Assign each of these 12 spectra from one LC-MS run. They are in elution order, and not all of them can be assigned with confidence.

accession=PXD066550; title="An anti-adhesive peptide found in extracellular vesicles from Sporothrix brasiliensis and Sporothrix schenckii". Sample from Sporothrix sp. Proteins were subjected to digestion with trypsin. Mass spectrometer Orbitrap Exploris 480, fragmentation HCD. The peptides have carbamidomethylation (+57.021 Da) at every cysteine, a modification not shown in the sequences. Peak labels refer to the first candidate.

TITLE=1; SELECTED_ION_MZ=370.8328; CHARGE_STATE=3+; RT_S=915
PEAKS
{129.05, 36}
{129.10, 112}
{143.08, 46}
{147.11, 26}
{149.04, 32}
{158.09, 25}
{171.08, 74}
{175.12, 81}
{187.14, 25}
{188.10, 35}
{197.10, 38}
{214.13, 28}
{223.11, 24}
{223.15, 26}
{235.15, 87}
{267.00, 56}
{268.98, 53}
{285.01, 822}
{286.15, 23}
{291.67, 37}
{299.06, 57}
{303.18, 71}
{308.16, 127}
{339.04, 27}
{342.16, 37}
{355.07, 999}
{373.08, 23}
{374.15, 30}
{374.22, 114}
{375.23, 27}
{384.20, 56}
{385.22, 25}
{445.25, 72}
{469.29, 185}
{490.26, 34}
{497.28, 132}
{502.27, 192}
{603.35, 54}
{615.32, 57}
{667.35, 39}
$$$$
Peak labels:
175.12	y1 +R
374.15	y5 2+
158.09	y1-NH3
342.16	y5-CH4SO 2+
Candidate: LSYHQM(+15.99)CR [0.45]; ISYHQM(+15.99)CR [0.45]
Mass alone cannot separate the I and L versions.

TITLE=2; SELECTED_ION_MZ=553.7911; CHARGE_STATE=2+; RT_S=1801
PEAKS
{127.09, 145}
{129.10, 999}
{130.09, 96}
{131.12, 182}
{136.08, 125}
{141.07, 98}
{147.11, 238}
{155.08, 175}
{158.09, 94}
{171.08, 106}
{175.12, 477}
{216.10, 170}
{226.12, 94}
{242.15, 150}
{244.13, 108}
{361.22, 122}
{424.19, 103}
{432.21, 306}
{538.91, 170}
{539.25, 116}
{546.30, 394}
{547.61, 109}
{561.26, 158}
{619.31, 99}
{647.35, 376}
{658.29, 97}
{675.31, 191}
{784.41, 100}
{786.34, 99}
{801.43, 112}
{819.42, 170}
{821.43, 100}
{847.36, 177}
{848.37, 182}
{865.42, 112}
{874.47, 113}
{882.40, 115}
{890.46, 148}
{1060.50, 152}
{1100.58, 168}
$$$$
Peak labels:
147.11	y1 +K
865.42	y8
242.15	b2 +LQ
129.10	y1-H2O
130.09	y1-NH3
801.43	y8-CH4SO
Candidate: LQQM(+15.99)MAAGIK [0.30]; LQQMMASGIK [0.15]; LQQMM(+15.99)AAGIK [0.15]; none of these [0.40]

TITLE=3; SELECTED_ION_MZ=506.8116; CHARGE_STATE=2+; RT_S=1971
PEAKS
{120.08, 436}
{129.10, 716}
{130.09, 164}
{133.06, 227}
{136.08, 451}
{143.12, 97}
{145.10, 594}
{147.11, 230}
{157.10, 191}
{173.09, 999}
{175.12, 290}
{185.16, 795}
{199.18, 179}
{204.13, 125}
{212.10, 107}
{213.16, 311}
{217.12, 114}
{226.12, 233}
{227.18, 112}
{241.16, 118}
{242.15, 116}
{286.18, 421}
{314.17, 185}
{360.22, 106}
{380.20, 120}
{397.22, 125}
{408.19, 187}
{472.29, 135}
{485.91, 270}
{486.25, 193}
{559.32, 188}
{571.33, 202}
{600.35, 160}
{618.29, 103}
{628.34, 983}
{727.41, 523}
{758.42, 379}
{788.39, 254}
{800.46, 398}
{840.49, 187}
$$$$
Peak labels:
147.11	y1 +K
559.32	y5
800.46	y7 +LQ
213.16	b2 +VI
129.10	y1-H2O
130.09	y1-NH3
185.16	a2
Candidate: VILQVQGQK [0.90]
Precursor error: +1.0 ppm
Explained intensity: 24%
Order not fixed by the main ion series: V1-I2, L3-Q4, V5-Q8

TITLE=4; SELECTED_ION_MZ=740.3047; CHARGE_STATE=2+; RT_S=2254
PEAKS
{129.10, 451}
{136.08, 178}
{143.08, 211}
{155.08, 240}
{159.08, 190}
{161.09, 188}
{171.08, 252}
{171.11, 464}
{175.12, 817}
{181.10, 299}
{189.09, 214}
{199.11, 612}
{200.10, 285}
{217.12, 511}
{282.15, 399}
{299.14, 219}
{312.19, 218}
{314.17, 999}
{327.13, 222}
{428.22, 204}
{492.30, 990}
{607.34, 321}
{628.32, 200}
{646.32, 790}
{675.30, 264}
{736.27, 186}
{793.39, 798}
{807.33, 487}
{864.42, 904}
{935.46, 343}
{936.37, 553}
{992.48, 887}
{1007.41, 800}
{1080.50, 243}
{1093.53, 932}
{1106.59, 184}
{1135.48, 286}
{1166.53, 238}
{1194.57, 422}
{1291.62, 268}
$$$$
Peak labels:
175.12	y1 +R
807.33	y7
936.37	y8 +E
1007.41	y9 +A
1135.48	y10 +Q
327.13	b4-H2O
159.08	a2
Candidate: EGSAQAEAEDMADR [0.90]
Precursor error: +0.3 ppm
Explained intensity: 19%
From protein: chitin synthase (SEUCBS140593_001145, A0ABP0AVR4)
Order not fixed by the main ion series: E1-A4, A8-D13

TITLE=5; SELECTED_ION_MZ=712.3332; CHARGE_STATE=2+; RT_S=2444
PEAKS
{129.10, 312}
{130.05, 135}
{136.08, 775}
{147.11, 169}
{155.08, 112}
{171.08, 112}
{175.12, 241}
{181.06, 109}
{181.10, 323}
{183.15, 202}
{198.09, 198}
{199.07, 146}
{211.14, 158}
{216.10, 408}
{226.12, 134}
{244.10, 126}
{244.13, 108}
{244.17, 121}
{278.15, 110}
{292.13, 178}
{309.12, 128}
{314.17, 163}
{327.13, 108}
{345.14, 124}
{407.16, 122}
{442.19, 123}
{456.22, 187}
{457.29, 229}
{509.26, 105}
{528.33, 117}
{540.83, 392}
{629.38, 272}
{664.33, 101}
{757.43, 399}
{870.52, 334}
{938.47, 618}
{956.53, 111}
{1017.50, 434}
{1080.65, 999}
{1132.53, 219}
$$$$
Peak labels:
147.11	y1 +K
278.15	y2 +M
664.33	y6
1017.50	y9 +PQQ
509.26	y9 2+
1132.53	y10 +D
292.13	b2 +YQ
407.16	b3 +D
129.10	y1-H2O
136.08	imm Y
Candidate: YQDPQQADSIMK [0.90]
Precursor error: +4.9 ppm
Explained intensity: 27%
From protein: Synaptobrevin homolog YKT6 (YKT6, A0ABP0DYC0)
Order not fixed by the main ion series: Y1-Q2, P4-Q6, A7-I10

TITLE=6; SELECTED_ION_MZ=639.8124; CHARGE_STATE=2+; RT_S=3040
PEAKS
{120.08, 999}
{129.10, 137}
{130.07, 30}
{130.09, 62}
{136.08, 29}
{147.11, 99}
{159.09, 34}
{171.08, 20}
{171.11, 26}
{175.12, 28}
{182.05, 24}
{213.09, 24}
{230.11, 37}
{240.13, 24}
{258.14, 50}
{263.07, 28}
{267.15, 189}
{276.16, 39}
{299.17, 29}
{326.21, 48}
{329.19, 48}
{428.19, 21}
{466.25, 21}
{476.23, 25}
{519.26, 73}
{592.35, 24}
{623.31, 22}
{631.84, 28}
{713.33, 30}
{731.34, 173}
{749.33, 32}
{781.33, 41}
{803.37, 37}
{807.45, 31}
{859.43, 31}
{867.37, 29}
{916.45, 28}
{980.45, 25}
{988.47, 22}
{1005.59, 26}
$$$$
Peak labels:
175.12	y1 +R
476.23	y4 +GM(+15.99)P
867.37	y7 +DEF
980.45	y8 +L
171.11	b2 +VA
299.17	b3 +Q
803.37	y7-CH4SO
916.45	y8-CH4SO
120.08	imm F
Candidate: VAQLDEFGM(+15.99)PR [0.98]
Precursor error: +2.2 ppm
Explained intensity: 45%
Order not fixed by the main ion series: V1-A2, D5-F7, G8-P10

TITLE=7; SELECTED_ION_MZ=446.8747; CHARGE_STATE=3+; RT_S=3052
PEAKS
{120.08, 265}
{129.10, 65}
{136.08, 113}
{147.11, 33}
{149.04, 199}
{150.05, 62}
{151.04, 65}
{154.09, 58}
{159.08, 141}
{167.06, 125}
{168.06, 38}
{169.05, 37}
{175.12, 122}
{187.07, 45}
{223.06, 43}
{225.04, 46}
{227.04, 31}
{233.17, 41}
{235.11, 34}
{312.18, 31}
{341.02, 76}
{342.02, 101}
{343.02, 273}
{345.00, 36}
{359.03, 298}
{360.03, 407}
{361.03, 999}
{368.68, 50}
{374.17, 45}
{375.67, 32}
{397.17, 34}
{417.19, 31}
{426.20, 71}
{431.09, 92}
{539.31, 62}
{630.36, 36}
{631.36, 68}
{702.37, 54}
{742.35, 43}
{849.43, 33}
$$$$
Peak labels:
175.12	y1 +R
312.18	y2 +H
539.31	y4 +NL
702.37	y5 +Y
849.43	y6 +F
187.07	b2 +DA
159.08	a2
120.08	imm F
136.08	imm Y
Candidate: DATSDFYNLHR [0.99]
Precursor error: +1.7 ppm
Explained intensity: 20%
Order not fixed by the main ion series: D1-A2, T3-D5, N8-L9

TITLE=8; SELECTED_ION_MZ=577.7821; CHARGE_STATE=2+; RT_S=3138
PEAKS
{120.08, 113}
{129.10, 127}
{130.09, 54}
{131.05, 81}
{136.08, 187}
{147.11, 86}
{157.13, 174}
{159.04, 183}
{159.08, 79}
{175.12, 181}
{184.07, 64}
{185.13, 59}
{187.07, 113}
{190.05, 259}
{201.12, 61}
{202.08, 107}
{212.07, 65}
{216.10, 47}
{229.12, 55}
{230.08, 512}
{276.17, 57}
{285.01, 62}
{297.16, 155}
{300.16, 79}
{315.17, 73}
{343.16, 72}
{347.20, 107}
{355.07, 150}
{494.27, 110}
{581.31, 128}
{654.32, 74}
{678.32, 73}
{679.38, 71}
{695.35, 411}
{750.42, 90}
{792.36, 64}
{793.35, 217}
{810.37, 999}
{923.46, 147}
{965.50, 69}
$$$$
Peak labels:
147.11	y1 +K
679.38	y6
750.42	y7 +A
965.50	y9 +NT
190.05	b1 +(+42.01)-M(+15.99)
129.10	y1-H2O
130.09	y1-NH3
120.08	imm F
Candidate: (+42.01)-M(+15.99)NTAFNSALK [0.90]
Precursor error: +5.1 ppm
Explained intensity: 15%
Order not fixed by the main ion series: N2-T3, F5-L9

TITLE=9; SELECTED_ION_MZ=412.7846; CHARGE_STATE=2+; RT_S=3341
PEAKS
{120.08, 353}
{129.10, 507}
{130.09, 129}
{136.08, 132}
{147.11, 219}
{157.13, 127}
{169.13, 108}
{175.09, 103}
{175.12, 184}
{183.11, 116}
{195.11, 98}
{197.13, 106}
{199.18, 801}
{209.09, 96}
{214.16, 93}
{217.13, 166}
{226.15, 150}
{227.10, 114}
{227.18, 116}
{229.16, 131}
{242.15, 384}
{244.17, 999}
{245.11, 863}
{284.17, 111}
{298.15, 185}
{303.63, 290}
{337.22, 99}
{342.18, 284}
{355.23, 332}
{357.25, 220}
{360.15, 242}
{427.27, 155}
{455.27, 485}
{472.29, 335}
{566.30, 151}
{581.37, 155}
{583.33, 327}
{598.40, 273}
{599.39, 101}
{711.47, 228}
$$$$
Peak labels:
147.11	y1 +K
244.17	y2 +P
357.25	y3 +L
598.40	y5 +QI
227.18	b2 +II
355.23	b3 +Q
129.10	y1-H2O
130.09	y1-NH3
226.15	y2-H2O
581.37	y5-NH3
337.22	b3-H2O
199.18	a2
Candidate: IIQILPK [0.99]
Precursor error: +1.8 ppm
Explained intensity: 40%
Order not fixed by the main ion series: none

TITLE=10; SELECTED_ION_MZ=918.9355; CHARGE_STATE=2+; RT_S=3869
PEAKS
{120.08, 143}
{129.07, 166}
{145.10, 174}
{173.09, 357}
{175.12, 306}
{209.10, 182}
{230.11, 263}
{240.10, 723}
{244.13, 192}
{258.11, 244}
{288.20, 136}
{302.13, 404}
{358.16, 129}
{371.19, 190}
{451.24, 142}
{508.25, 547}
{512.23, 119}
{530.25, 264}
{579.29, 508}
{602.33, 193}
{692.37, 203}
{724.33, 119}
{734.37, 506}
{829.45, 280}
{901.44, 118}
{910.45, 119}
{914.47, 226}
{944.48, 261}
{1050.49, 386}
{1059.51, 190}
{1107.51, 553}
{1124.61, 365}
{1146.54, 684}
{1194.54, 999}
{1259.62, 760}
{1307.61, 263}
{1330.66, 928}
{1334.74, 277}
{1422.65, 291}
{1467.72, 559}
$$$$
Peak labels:
175.12	y1 +R
724.33	y6
1050.49	y9 +PQT
1107.51	y10 +G
1194.54	y11 +S
1307.61	y12 +I
1422.65	y13 +D
173.09	b2 +TA
302.13	b3 +E
530.25	b5 +LD
512.23	b5-H2O
145.10	a2
358.16	internal ELD
120.08	imm F
Candidate: TAELDISGPQTASDFER [0.99]
Precursor error: +1.5 ppm
Explained intensity: 33%
From protein: rRNA bioproteinsis protein rrp5 (RRP5, A0ABP0BAB9)
Order not fixed by the main ion series: T1-A2, P9-T11, A12-E16

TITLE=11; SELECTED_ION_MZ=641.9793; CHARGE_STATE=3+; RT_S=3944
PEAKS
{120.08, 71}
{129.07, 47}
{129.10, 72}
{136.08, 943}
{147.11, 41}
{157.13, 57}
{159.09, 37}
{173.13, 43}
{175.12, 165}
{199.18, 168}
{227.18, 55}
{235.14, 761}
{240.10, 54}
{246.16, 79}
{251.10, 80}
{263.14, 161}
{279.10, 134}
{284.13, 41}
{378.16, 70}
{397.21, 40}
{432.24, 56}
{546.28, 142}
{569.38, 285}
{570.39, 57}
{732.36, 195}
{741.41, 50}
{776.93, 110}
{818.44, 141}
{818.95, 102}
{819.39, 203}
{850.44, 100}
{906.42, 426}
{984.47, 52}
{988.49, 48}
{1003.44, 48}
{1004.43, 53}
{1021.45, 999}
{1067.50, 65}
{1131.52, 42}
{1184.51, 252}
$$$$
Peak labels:
147.11	y1 +K
129.10	y1-H2O
240.10	b2-H2O
136.08	imm Y
Candidate: EQAADVDEDTLKEIYGK [0.60]; none of these [0.40]
Probably mixed in: VYDSSWNWAR/2 at m/z 642.30, with y1 175.12, y2 246.16, b2 263.14, b3 378.16, y3 432.24, y4 546.28, y5 732.36, y6 819.39, y7 906.42, y8 1021.45, y9 1184.51

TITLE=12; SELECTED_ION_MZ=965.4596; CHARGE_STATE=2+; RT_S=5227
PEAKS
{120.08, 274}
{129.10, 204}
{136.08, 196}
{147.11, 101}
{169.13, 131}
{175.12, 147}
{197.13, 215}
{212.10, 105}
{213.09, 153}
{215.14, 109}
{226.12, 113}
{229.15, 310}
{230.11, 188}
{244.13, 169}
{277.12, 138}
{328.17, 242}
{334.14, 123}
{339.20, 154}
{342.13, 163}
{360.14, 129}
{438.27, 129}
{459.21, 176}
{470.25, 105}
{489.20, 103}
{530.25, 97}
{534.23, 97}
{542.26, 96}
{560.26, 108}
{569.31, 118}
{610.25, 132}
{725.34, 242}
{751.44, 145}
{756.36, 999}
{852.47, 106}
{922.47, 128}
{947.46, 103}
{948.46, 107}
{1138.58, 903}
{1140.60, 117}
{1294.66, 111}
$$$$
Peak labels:
147.11	y1 +K
756.36	y6
1138.58	y10
129.10	y1-H2O
244.13	y2-H2O
213.09	b2-H2O
342.13	b3-H2O
489.20	b4-H2O
169.13	internal VP-CO
197.13	internal VP
215.14	internal TI
277.12	internal EF
334.14	internal FEG
610.25	internal PYSFD
120.08	imm F
136.08	imm Y
Candidate: ETEFEGVPATIPYSFDK [0.90]
Precursor error: +0.1 ppm
Explained intensity: 55%
Order not fixed by the main ion series: E1-V7, P8-I11, P12-D16